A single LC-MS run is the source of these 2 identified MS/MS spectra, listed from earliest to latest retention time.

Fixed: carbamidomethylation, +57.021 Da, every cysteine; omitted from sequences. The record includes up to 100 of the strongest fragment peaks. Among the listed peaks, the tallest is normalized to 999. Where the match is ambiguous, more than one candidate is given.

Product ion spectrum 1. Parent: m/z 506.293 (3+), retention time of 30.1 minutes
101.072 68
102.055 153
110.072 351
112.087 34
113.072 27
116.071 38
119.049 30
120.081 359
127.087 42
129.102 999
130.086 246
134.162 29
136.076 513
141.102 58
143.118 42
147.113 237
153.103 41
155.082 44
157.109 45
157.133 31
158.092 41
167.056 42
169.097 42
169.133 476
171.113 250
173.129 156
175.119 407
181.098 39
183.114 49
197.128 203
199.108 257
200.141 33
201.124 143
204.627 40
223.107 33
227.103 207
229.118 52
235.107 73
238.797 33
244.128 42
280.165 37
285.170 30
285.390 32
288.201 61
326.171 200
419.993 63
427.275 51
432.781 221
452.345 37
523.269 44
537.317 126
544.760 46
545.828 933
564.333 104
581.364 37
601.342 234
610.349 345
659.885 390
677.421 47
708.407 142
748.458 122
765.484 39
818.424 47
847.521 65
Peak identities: y1 +R = 175.119 | y2 +I = 288.201 | y4 +HR = 581.364 | y6 +AI = 765.484 | y7(2+) +V = 432.781 | y9(2+) +PE = 545.828 | y10(2+) +E = 610.349 | y11(2+) +V = 659.885 | y12(2+) +P = 708.407 | b2 +TP = 199.108 | y1-H2O = 157.109 | y1-NH3 = 158.092 | y3-NH3 = 427.275 | y4-NH3 = 564.333 | y5-NH3 = 677.421 | y6-NH3 = 748.458 | y7-NH3 = 847.521 | y9-NH3(2+) = 537.317 | y10-H2O(2+) = 601.342 | b2-H2O = 181.098 | b3-H2O = 280.165 | a2 = 171.113 | internal PV-CO = 169.133 | internal PV = 197.128 | internal VE-CO = 201.124 | internal EP = 227.103 | internal VE = 229.118 | internal PVE = 326.171 | immonium E = 102.055 | immonium H = 110.072 | immonium R-NH3 = 112.087
Match: TPVEPEVAIHRIR
Estimated confidence: very strong
Mods: none

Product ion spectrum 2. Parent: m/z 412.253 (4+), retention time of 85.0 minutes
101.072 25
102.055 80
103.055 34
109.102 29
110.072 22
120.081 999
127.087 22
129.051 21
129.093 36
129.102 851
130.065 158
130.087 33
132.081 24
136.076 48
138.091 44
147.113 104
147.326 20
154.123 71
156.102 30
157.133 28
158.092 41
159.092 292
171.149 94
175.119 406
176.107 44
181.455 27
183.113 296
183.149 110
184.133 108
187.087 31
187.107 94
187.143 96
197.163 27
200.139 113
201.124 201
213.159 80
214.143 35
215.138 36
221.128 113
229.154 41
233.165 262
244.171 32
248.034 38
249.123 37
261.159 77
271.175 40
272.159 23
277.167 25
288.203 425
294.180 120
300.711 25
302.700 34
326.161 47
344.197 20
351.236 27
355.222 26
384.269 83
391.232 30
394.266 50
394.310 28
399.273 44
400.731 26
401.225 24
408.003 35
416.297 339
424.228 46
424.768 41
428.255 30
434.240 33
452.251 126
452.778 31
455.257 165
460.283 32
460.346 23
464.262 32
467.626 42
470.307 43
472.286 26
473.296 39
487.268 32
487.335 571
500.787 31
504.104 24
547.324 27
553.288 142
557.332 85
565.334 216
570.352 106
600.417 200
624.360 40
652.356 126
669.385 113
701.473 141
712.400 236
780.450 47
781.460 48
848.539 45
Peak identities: y1 +R = 175.119 | y2 +I = 288.203 | y3 +K = 416.297 | y4 +A = 487.335 | y4(2+) = 244.171 | y5 +L = 600.417 | y5(2+) = 300.711 | y6 +T = 701.473 | y6(2+) = 351.236 | y7 +F = 848.539 | y7(2+) = 424.768 | y11(3+) = 473.296 | y11(4+) = 355.222 | y1-NH3 = 158.092 | y2-NH3 = 271.175 | y3-NH3 = 399.273 | y3-NH3(2+) = 200.139 | y4-NH3 = 470.307 | b4-H2O = 553.288 | b5-H2O = 652.356 | b6-H2O = 780.450 | b7-H2O(2+) = 464.262 | a1 = 102.055 | a2 = 201.124 | internal TL-CO = 187.143 | internal TL = 215.138 | internal FT-CO = 221.128 | internal FT = 249.123 | internal RVK = 384.269 | internal WRVK = 570.352 | immonium F = 120.081 | immonium W = 159.092
Match: EVWRVKFTLAKIR
Estimated confidence: very strong
Mods: none

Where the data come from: The sample derives from Homo sapiens. The sample: material: primary fibroblasts; treatment: untreated control; extract: nuclear protein fraction; method: LC-MS/MS Q Exactive, data-dependent, label-free. Protease: trypsin. The method of fragmentation was HCD.